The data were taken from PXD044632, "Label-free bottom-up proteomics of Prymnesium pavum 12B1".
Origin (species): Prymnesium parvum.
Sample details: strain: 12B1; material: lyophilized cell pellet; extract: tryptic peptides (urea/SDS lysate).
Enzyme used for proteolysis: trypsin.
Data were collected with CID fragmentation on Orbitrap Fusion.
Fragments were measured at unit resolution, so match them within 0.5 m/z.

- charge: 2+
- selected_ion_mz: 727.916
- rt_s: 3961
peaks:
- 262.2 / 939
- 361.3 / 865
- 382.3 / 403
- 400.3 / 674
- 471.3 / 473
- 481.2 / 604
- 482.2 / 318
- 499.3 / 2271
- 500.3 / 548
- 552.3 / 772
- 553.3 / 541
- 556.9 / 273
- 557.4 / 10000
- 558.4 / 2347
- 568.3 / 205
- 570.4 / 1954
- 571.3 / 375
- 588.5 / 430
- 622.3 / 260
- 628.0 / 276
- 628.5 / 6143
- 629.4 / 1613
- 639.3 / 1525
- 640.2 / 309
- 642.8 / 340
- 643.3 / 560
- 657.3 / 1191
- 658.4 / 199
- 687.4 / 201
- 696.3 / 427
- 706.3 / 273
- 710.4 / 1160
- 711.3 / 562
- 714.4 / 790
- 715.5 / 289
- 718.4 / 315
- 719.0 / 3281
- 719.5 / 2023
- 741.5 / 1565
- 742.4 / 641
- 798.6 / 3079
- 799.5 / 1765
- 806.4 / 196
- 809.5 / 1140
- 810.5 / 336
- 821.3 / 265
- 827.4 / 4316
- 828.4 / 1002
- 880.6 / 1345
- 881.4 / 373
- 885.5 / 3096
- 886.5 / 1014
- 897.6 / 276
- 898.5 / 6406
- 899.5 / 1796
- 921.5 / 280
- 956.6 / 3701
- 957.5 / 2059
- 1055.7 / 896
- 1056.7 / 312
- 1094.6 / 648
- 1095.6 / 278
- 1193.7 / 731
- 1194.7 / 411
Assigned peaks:
m/z 262.2: y2 +SR
m/z 361.3: y3 +V
m/z 557.4: y5 +PV
m/z 628.5: y6 +A
m/z 741.5: y7 +L
m/z 798.6: y8 +G
m/z 885.5: y9 +S
m/z 956.6: y10 +A
m/z 1055.7: y11 +V
m/z 400.3: b4
m/z 499.3: b5 +V
m/z 570.4: b6 +A
m/z 657.3: b7 +S
m/z 714.4: b8 +G
m/z 827.4: b9 +L
m/z 898.5: b10 +A
m/z 1094.6: b12 +PV
m/z 1193.7: b13 +V
m/z 382.3: b4-H2O
m/z 481.2: b5-H2O
m/z 552.3: b6-H2O
m/z 639.3: b7-H2O
m/z 696.3: b8-H2O
m/z 809.5: b9-H2O
m/z 880.6: b10-H2O
m/z 471.3: a5
m/z 719.0: precursor-H2O(2+)
m/z 500.3: b5 isotope
m/z 558.4: y5 isotope
m/z 571.3: b6 isotope
m/z 629.4: y6 isotope
m/z 640.2: b7-H2O isotope
m/z 658.4: b7 isotope
m/z 715.5: b8 isotope
m/z 742.4: y7 isotope
m/z 799.5: y8 isotope
m/z 828.4: b9 isotope
m/z 881.4: b10-H2O isotope
m/z 886.5: y9 isotope
m/z 899.5: b10 isotope
m/z 957.5: y10 isotope
m/z 1056.7: y11 isotope
m/z 1095.6: b12 isotope
m/z 1194.7: b13 isotope
Plausible peptides: {"VATQVASGLAPVVSR": "confident"}
Modified residues: none
Chemical formula: C63H111N19O20
Calculated monoisotopic mass: 1453.8253 Da
Explained intensity: 89%
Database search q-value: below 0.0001
Protein: ABC1 atypical kinase-like domain-containing protein (AB1Y20_015845, A0AB34JZP6)
Location: 59-73
Neutral mass: 1453.817 Da